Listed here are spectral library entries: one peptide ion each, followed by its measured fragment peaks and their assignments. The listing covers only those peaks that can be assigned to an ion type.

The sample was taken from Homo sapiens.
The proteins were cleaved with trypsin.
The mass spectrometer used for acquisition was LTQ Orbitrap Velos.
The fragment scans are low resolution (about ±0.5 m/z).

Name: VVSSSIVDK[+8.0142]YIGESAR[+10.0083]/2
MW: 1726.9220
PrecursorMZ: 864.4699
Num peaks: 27
343.13 14 y3
529.21 39 y5
555.27 37 b6-18
556.28 38 b6-17
642.30 39 y6
678.44 23 y12^2
722.04 27 y13^2
765.15 96 y14^2
772.39 22 b15^2
805.35 83 y7
923.56 8 b9
941.41 78 y8
942.44 24 y8 isotope
1056.45 80 y9
1057.41 25 y9 isotope
1086.48 17 b10
1087.46 13 b10 isotope
1155.47 100 y10
1156.49 35 y10 isotope
1199.51 18 b11
1200.54 10 b11 isotope
1268.54 24 y11
1269.61 9 y11 isotope
1355.55 12 y12
1356.56 9 y12 isotope
1529.67 16 y14
1530.67 10 y14 isotope
How sure: near certain, 99%

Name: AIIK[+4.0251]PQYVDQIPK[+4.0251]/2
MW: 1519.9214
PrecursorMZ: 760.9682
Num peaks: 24
248.12 11 y2
298.13 5 b3
361.20 4 y3
472.32 5 y4-17
489.29 10 y4
546.35 8 y9^2
612.46 29 y10^2
668.67 17 y11^2
725.40 21 y12^2
751.54 56 precursor-18^2
818.41 3 b7
866.41 5 y7
917.49 5 b8
976.45 8 y8-18
1032.49 20 b9
1033.49 8 b9 isotope
1091.48 100 y9
1092.49 44 y9 isotope
1160.56 6 b10
1161.53 3 b10 isotope
1223.60 7 y10
1224.67 4 y10 isotope
1273.60 37 b11
1274.60 20 b11 isotope
How sure: near certain, 99%

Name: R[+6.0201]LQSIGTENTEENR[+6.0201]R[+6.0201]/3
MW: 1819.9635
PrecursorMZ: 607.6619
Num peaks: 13
181.05 12 y1
457.28 30 y3
465.75 71 y7^2
661.38 14 b6
697.43 15 y5-18
698.35 25 y5-17
709.42 23 y12^2
762.53 36 b7
764.48 38 y13-18^2
773.39 28 y13^2
820.96 50 b14^2 or y14-18^2
829.57 100 y14^2
891.38 42 b8
How sure: near certain, 99%